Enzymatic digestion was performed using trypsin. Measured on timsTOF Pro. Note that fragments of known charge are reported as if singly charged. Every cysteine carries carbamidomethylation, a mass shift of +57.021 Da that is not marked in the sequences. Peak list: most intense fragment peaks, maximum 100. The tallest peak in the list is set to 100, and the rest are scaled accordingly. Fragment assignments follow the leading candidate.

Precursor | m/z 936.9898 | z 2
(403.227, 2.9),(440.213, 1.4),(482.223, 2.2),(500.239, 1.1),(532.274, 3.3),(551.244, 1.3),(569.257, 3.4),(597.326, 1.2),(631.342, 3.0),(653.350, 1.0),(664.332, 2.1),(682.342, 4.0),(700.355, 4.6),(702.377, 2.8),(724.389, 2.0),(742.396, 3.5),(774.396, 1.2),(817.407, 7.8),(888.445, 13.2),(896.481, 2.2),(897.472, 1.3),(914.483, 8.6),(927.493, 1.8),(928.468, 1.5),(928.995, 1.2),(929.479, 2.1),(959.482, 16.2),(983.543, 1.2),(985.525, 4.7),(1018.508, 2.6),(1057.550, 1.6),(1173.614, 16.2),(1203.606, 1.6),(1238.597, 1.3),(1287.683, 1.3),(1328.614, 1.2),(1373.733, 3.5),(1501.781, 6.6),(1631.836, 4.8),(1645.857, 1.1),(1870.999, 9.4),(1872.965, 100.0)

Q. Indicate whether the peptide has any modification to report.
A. Affirmative: hydroxyisobutyrylation on K7.

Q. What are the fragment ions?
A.
403.227 → y(3) +DLR
532.274 → y(4) +E
631.342 → y(5) +V
702.377 → y(6) +A
817.407 → y(7) +D
888.445 → y(8) +A
959.482 → y(9) +A
1173.614 → y(10) +K[+86.0368]
1373.733 → y(12) +SI
1501.781 → y(13) +Q
500.239 → b(4)
700.355 → b(6) +SI
914.483 → b(7) +K[+86.0368]
985.525 → b(8) +A
742.396 → y(13)-H2O++
482.223 → b(4)-H2O
569.257 → b(5)-H2O
682.342 → b(6)-H2O
896.481 → b(7)-H2O
928.468 → precursor-NH3++
1872.965 → precursor

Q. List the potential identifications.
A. ELEQSIK[+86.0368]AADAVEDLR (prob. 90%)

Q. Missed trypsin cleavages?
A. Count: 0.